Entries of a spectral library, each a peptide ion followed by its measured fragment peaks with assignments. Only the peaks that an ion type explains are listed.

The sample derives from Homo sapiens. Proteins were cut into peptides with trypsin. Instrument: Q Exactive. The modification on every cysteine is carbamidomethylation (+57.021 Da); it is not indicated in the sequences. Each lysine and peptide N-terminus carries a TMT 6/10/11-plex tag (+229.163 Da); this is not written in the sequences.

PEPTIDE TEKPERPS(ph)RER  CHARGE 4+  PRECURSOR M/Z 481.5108
112.087 45 immonium R-NH3
157.108 17 y1-H2O
175.118 88 y1
230.170 100 whole tag
286.150 12 y2-H2O
331.217 14 b1
400.575 25 b6+++
409.262 67 b3++
457.015 29 precursor-H3PO4++++
457.265 44 precursor-H3PO4++++ 13C
460.260 24 b2
522.310 30 b5++
591.847 12 b6-NH3++
Estimated confidence: fairly confident, 95%

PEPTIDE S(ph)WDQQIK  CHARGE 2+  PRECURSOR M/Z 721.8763
230.170 100 whole tag
372.151 2 internal DQQ
376.275 47 y1
397.168 6 b1
489.359 25 y2
599.406 3 y3-H2O
600.298 19 b3-H3PO4
600.394 7 y3-NH3
617.420 10 y3
672.884 21 precursor-H3PO4++
698.276 6 b3
727.464 3 y4-H2O
728.356 7 b4-H3PO4
728.450 13 y4-NH3
745.474 21 y4
826.331 3 b4
856.414 18 b5-H3PO4
860.503 9 y5
969.497 3 b6-H3PO4
1046.583 7 y6
Estimated confidence: confident, 99%

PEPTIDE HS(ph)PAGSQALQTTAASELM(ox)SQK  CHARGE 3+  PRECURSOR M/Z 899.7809
110.071 11 immonium H
159.076 7 internal AS
185.128 9 internal AL
212.102 13 internal QT-H2O
216.097 8 internal SQ
230.113 8 internal QT
230.170 100 whole tag
242.150 8 internal LQ
351.662 10 b4++
367.228 14 b1
376.275 49 y1
380.172 10 b5++
414.684 22 b6-H2O++
436.249 90 b2-H3PO4
438.729 16 b7-H3PO4++
474.249 11 b8-H3PO4++
474.751 13 b8-H3PO4++ 13C
478.712 57 b7-H2O++
487.307 11 y2-NH3
487.717 46 b7++
504.333 31 y2
514.232 9 b8-H2O++
523.236 74 b8++
534.229 16 b2
591.365 59 y3
643.804 13 b10++
674.401 46 y4-CH4SO
702.317 11 b4
738.401 17 y4
748.394 8 b6-H3PO4
787.488 24 y5-CH4SO
828.360 21 b6-H2O
876.448 11 b7-H3PO4
916.528 10 y6-CH4SO
917.530 11 y6-CH4SO 13C
947.485 13 b8-H3PO4
1003.559 22 y7-CH4SO
1045.466 17 b8
1060.578 12 b9-H3PO4
1074.597 20 y8-CH4SO
1145.635 13 y9-CH4SO
1158.551 12 b9
Estimated confidence: confident, 99%

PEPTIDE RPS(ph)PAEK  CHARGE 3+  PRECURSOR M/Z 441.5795
112.087 11 immonium R-NH3
193.639 33 b1++
230.170 58 whole tag
242.165 47 b2++
276.676 100 b3-H3PO4++
325.201 8 b4-H3PO4++
337.207 6 y4++
376.275 44 y1
386.272 13 b1
408.919 66 precursor-H3PO4+++
425.242 8 b6-H3PO4++
487.307 13 y2-H2O
505.317 46 y2
552.346 13 b3-H3PO4
576.354 41 y3
673.407 35 y4
Estimated confidence: confident, 99%